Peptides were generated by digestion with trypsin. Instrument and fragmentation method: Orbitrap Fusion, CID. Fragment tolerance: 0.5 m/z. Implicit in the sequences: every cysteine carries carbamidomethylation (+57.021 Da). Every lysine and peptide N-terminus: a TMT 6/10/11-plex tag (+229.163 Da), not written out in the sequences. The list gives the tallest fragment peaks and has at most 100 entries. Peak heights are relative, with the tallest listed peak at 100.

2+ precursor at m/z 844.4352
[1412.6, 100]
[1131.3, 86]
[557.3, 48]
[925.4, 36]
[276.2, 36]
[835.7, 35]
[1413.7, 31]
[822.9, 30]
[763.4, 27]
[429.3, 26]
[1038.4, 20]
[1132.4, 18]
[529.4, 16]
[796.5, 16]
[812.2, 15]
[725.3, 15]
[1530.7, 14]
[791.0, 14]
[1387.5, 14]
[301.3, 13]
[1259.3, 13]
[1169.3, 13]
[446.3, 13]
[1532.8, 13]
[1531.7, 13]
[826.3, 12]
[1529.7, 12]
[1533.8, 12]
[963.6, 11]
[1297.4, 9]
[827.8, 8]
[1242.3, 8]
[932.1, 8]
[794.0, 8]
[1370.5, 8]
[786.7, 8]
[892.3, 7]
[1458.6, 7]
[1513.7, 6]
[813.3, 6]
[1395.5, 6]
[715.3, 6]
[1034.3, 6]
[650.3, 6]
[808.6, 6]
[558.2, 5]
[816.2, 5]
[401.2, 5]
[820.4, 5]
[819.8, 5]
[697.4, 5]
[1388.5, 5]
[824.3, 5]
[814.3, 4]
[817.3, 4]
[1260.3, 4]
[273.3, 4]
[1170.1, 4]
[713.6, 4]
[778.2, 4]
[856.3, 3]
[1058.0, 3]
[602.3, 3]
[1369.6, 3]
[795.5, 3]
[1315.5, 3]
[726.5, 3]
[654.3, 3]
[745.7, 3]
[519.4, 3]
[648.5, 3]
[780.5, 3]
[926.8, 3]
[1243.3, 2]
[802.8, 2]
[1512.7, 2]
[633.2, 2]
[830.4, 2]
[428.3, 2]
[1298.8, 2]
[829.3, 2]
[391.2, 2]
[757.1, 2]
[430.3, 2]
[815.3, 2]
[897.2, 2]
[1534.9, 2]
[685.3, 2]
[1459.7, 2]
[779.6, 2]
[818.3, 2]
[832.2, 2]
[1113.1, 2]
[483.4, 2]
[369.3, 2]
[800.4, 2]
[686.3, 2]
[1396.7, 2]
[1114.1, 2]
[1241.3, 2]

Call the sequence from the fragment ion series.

The precursor sits at m/z 844.4352 with charge 2+, so the neutral mass is 1686.856 Da.

y series, read from the C-terminus, beginning at water plus a proton (19.018):
y2 276.2: +257.2 = a gap that fits A + W, or C(+57.02) + P, or E + Q, or R + T (order open)
y3 391.2: +115.0 = D
y4 519.4: +128.2 = Q
y5 650.3: +130.9 = M
y6 763.4: +113.1 = L/I
y7 892.3: +128.9 = E
y8 963.6: +71.3 = A
y9 1034.3: +70.7 = A
y10 1131.3: +97.0 = P
y11 1259.3: +128.0 = Q
y12 1387.5: +128.2 = Q
Subtract the last y ion from the whole peptide (MH+): 300.4 = A with the terminal +229.16

b series, N-terminal residue first, counted from a proton (1.007):
b1 301.3: +300.3 = A with the terminal +229.16
b2 429.3: +128.0 = Q
b3 557.3: +128.0 = Q
b4 654.3: +97.0 = P
b5 725.3: +71.0 = A
b6 796.5: +71.2 = A
b7 925.4: +128.9 = E
b8 1038.4: +113.0 = L/I
b10 1297.4: +259.0 = a gap that fits C(+57.02) + V, or M + Q (order open)
b11 1412.6: +115.2 = D
b12 1513.7: +101.1 = T
Mass difference, last b ion to MH+ minus H2O: 156.2 = R

With a calculated mass of 1686.856 Da, AQQPAAELMQDTR is the matched peptide. The mass differences alone cannot distinguish L from I.

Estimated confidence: 99%
Fragment matches:
m/z 1412.6: b11
m/z 1131.3: y10
m/z 557.3: b3
m/z 925.4: b7
m/z 276.2: y2
m/z 835.7: parent-18^2
m/z 1413.7: b11 M+1
m/z 763.4: y6
m/z 429.3: b2
m/z 1038.4: b8
m/z 1132.4: y10 M+1
m/z 529.4: a3
m/z 796.5: b6
m/z 725.3: b5
m/z 1387.5: y12
m/z 301.3: b1
m/z 1259.3: y11
m/z 963.6: y8
m/z 1297.4: b10
m/z 1370.5: y12-17
m/z 892.3: y7
m/z 1513.7: b12
m/z 1395.5: b11-17
m/z 1034.3: y9
m/z 650.3: y5
m/z 558.2: b3 M+1
m/z 401.2: a2
m/z 697.4: a5
m/z 1388.5: y12 M+1
m/z 1260.3: y11 M+1
m/z 273.3: a1
m/z 1369.6: y12-18
m/z 726.5: b5 M+1
m/z 654.3: b4
m/z 519.4: y4
m/z 633.2: y5-17
m/z 391.2: y3
m/z 430.3: b2 M+1
m/z 1396.7: b11-17 M+1